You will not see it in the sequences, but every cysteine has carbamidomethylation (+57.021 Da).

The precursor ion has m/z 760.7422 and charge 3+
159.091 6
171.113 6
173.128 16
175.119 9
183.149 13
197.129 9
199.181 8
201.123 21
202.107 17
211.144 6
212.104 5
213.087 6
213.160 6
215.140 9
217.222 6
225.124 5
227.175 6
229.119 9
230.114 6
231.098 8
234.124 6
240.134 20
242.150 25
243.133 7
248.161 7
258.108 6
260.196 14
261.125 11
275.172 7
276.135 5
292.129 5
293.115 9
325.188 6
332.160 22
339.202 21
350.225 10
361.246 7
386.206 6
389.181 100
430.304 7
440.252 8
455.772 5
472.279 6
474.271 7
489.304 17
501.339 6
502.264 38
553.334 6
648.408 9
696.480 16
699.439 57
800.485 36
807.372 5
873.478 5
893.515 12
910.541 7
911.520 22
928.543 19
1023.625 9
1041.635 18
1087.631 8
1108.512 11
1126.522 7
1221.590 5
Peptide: GSLQYEFATEILQTPIQLTK (90%)
PTMs: none
Elemental formula: C104H166N24O33
Theoretical neutral mass: 2279.2049 Da
Explained intensity: 38%
Species: Danio rerio
Measured neutral mass: 2279.205 Da
Residues whose order the peaks leave open: G1-Q4, Y5-E10, P15-I16, T19-K20
Peak identities:
- 248.161: y2
- 361.246: y3
- 489.304: y4
- 699.439: y6
- 350.225: y6++
- 800.485: y7
- 928.543: y8
- 1041.635: y9
- 386.206: b4
- 1126.522: b10
- 472.279: y4-NH3
- 910.541: y8-H2O
- 911.520: y8-NH3
- 455.772: y8-H2O++
- 1023.625: y9-H2O
- 240.134: b3-H2O
- 807.372: b7-H2O
- 1108.512: b10-H2O
- 1221.590: b11-H2O
- 339.202: PIQ internal
- 440.252: LQTP internal
- 553.334: PIQLT internal

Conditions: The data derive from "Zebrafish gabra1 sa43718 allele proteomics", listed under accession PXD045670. Organism of origin: Danio rerio. Sample conditions: material: whole brain homogenate. The protease here was trypsin. The data come from Q Exactive.